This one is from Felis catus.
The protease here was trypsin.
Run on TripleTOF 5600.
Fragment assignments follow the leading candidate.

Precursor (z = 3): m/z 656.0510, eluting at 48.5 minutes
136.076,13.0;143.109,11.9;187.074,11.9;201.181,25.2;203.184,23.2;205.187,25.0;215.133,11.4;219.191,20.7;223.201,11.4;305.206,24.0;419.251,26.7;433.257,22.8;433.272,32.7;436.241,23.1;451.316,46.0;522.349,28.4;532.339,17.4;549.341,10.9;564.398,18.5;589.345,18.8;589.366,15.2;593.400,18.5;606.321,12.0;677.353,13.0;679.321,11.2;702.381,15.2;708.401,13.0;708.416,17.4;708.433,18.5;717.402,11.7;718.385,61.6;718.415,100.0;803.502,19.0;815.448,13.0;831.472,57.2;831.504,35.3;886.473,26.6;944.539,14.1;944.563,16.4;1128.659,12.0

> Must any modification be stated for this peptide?
Yes. On the peptide: an iTRAQ 8-plex tag on the N-terminus and an iTRAQ 8-plex tag on K13.

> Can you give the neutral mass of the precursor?
1965.131 Da, found by subtracting 1.00728 from the m/z and multiplying the difference by 3.

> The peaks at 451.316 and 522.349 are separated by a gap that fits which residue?
The difference is 71.033, which corresponds to alanine (A), residue mass 71.037.

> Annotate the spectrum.
- y1, 451.316
- y2, 522.349
- y3, 593.400
- b1, 419.251
- b2, 532.339
- b3, 589.366
- b4, 718.415
- b5, 831.472
- b6, 944.563
- y5-NH3, 803.502
- b8-H2O, 1128.659

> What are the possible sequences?
[+304.2054]-NLGELITTLNAAK[+304.2054] (0.90)

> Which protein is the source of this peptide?
Triosephosphate isomerase (USP5, A0ABI7XRR2), residues 862 to 874.

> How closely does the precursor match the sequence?
Since the calculated m/z is 656.0646, the error works out to -20.7 ppm.

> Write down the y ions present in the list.
y1, y2 and y3.